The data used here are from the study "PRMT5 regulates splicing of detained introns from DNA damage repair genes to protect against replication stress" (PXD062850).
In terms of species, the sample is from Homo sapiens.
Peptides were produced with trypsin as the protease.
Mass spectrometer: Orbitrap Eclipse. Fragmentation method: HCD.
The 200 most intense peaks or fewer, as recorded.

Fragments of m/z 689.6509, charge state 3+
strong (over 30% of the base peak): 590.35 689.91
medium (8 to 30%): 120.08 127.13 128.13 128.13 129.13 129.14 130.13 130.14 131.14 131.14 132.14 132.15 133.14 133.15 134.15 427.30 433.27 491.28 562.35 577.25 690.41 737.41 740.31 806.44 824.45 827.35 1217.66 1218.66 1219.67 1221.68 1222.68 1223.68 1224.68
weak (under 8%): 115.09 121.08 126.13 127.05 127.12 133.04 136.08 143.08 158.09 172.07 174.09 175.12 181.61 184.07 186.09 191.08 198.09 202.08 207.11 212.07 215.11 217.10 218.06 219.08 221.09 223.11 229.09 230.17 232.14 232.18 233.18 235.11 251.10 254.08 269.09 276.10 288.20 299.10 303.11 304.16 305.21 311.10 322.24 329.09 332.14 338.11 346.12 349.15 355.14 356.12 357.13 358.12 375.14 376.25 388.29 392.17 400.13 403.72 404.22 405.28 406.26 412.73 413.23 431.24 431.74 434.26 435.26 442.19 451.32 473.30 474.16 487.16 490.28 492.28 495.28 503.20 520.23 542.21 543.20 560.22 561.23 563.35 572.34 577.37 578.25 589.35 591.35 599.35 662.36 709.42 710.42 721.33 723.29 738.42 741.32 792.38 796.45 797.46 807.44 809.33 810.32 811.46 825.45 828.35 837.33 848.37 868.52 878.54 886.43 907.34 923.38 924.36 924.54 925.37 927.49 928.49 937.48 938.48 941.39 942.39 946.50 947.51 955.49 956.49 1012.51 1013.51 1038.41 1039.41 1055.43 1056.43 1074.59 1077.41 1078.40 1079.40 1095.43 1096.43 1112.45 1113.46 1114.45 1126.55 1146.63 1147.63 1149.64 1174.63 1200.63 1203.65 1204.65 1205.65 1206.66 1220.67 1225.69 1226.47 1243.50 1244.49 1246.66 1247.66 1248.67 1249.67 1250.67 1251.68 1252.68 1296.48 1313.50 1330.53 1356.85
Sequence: (tmtpro)-EGVFSMGNNSYGQC(cam)GR [very high]
PTMs: a TMTpro tag on the N-terminus and carbamidomethylation on C14
Precursor error: +1.8 ppm
Matched intensity: 58%
Bond coverage: 15 of 15
Taxon: Homo sapiens
Precursor neutral mass: 2065.931 Da
Annotation: b3+ at 590.35 | y5+ at 577.25 | b2+ at 491.28 | F immonium at 120.08 | b4+ at 737.41 | y6+ at 740.31 | b5+ at 824.45 | tag reporter at 132.15 | a3+ at 562.35 | b5-H2O+ at 806.44 | tag reporter at 129.14 | tag reporter at 130.14 | tag reporter at 131.14 | tag reporter at 133.15 | tag reporter at 127.13 | tag reporter at 132.14 | tag reporter at 131.14 | y7+ at 827.35 | tag reporter at 129.13 | tag reporter at 133.14 | tag reporter at 128.13 | tag reporter at 130.13 | tag reporter at 134.15 | tag reporter at 128.13 | b1+ at 434.26 | tag reporter at 127.12 | tag reporter at 126.13 | b3+ iso1 at 591.35 | y10+ at 1112.45 | y10-NH3+ at 1095.43 | y3+ at 392.17 | b5+ iso1 at 825.45 | y8+ at 941.39 | b4+ iso1 at 738.42 | y3-NH3+ at 375.14 | y1+ at 175.12 | y6+ iso1 at 741.32 | y10+ iso1 at 1113.46 | b5-H2O+ iso1 at 807.44 | y5+ iso1 at 578.25 | y2+ at 232.14 | whole tag at 305.21 | y7+ iso1 at 828.35 | Y immonium at 136.08 | y4+ at 520.23 | a4+ at 709.42 | y10-NH3+ iso1 at 1096.43 | y9+ at 1055.43 | y1-NH3+ at 158.09 | a5+ at 796.45 | y5-NH3+ at 560.22 | b2+ iso1 at 492.28 | int FS-H2O at 217.10 | b7+ at 1012.51 | int SM-CO at 191.08 | y8+ iso1 at 942.39 | y8-NH3+ at 924.36 | b6+ at 955.49 | y9-NH3+ at 1038.41 | a3+ iso1 at 563.35 | int SY-CO at 223.11 | a1+ at 406.26 | y9+ iso1 at 1056.43 | b7+ iso1 at 1013.51 | y11+ at 1243.50 | int NN at 229.09 | b6-H2O+ at 937.48 | int SM at 219.08 | y2-NH3+ at 215.11 | y4-NH3+ at 503.20 | F immonium iso1 at 121.08 | y6-NH3+ at 723.29 | y8-NH3+ iso1 at 925.37 | int GQC(cam) at 346.12 | int NS at 202.08 | int FS-CO at 207.11 | y11+ iso1 at 1244.49 | int GN at 172.07 | int GQ at 186.09 | int C(cam)G at 218.06 | b6+ iso1 at 956.49 | y12+ at 1330.53 | int NS-H2O at 184.07 | y11-NH3+ at 1226.47 | C(cam) immonium at 133.04 | b8+ at 1126.55 | y12-NH3+ at 1313.50 | y7-H2O+ at 809.33 | y5-NH3+ iso1 at 561.23 | int YGQ at 349.15 | int FS at 235.11 | y9-NH3+ iso1 at 1039.41 | int NS-CO at 174.09 | a5+ iso1 at 797.46 | a4+ iso1 at 710.42 | y7-NH3+ at 810.32 | b3-H2O+ at 572.34 | b1+ iso1 at 435.26 | a6+ at 927.49 | int YG at 221.09 | int SY at 251.10 | b6-H2O+ iso1 at 938.48 | int SMG at 276.10 | y10+ iso2 at 1114.45 | int MGN at 303.11 | y8-H2O+ at 923.38